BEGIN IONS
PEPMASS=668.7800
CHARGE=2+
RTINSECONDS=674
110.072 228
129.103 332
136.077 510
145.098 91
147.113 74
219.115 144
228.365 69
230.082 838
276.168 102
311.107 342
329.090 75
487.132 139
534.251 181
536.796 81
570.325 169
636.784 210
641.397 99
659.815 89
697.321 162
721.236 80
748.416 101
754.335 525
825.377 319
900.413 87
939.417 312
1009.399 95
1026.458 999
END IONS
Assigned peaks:
276.168  y2
534.251  y4
697.321  y5
754.335  y6
825.377  y7
939.417  y8
1026.458  y9
311.107  b2
636.784  prec-CH4SO++
136.077  imm Y
Best hit: YM[Oxidation]SNAGYEETR
Confidence in the match: 99%
Elemental formula: C55H81N15O22S
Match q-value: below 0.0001
From protein: Aspartate aminotransferase (SAMN02745219_03478, A0A1M6MMJ2)
Residues: 70-80

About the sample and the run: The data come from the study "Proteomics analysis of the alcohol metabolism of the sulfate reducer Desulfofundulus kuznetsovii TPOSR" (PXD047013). The sample was sourced from Desulfofundulus sp. TPOSR. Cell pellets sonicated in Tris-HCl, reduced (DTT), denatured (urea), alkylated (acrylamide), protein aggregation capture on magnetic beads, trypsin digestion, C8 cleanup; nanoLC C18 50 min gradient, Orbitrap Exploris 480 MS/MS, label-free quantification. Sample details: strain: TPOSR (DSM 110707); genome: GCF_011393055.1; material: cells; treatment: lactate (20 mM) as electron donor; time: mid-exponential phase. Protein digestion was performed with trypsin. Acquired on Orbitrap Exploris 480 with HCD.